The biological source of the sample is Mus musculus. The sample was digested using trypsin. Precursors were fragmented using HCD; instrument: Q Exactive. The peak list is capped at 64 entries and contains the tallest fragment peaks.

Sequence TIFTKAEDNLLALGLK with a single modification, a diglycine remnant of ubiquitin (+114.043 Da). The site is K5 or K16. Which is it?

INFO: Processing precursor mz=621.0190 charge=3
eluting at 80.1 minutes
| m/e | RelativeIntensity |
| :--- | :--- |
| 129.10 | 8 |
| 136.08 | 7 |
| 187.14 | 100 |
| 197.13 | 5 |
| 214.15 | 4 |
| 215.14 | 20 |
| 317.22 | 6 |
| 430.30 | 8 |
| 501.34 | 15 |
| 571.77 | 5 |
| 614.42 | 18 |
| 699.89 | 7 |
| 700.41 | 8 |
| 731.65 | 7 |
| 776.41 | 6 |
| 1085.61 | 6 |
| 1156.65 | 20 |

K5 accounts for y5+ at 501.34, y6+ at 614.42 and y11+ at 1156.65, which K16 cannot do. The site of modification is K5; the peptide is TIFTK(+114.04)AEDNLLALGLK.

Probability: 99%
Matched peaks: 129.10 = y1-H2O+ | 187.14 = a2+ | 197.13 = b2-H2O+ | 215.14 = b2+ | 317.22 = y3+ | 430.30 = y4+ | 501.34 = y5+ | 614.42 = y6+ | 699.89 = y12++ | 1085.61 = y10+ | 1156.65 = y11+